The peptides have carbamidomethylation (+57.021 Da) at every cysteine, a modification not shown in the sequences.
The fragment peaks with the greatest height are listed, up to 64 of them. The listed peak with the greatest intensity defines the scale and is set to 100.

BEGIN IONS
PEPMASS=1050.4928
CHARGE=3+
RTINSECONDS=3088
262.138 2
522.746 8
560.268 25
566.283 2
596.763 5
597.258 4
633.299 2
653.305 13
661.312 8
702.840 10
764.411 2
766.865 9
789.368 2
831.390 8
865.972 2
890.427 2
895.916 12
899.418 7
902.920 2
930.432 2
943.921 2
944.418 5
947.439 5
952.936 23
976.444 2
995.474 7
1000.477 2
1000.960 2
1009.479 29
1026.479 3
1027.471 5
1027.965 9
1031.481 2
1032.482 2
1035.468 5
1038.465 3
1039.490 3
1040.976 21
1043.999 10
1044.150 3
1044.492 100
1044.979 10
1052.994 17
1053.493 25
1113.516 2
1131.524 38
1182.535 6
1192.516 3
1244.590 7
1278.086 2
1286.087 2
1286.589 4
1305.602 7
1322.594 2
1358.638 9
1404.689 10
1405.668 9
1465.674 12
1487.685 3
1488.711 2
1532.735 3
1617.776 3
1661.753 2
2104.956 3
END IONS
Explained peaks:
262.138 y2
560.268 y5
661.312 y6
789.368 y7
890.427 y8
947.439 y9
1044.492 y10
522.746 y10^2
1131.524 y11
1244.590 y12
1358.638 y13
1487.685 y14
566.283 b5
976.444 b9
1192.516 b11
596.763 b11^2
1305.602 b12
653.305 b12^2
1404.689 b13
702.840 b13^2
1532.735 b14
766.865 b14^2
1661.753 b15
831.390 b15^2
895.916 b16^2
952.936 b17^2
1009.479 b18^2
2104.956 b19
1052.994 b19^2
930.432 y9-NH3
1026.479 y10-H2O
1027.471 y10-NH3
1113.516 y11-H2O
943.921 b17-H2O^2
944.418 b17-NH3^2
1000.477 b18-H2O^2
1000.960 b18-NH3^2
1043.999 b19-H2O^2
1286.087 b24-H2O^2
1286.589 b24-NH3^2
1044.150 p-H2O^3
1053.493 b19^2 isotope
Proposed peptide: VDLHTSGEHSELVQEENLSPGTQTPSNDK selected as M+1
Probability: 90%
Calculated monoisotopic mass: 3147.4592 Da | Bond coverage: 17 of 28 | Taxon: Homo sapiens | Neutral mass: 3148.457 Da (M+1 peak)

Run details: The sample was obtained from Homo sapiens. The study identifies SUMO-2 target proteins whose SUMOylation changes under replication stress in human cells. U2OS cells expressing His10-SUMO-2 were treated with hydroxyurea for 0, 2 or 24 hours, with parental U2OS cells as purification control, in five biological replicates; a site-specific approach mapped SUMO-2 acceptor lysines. Sample conditions: strain: U2OS; treatment: untreated; time: 0 h; extract: His10-SUMO-2 conjugate purification (denaturing). Digestion was done with trypsin. Spectra were acquired by HCD fragmentation.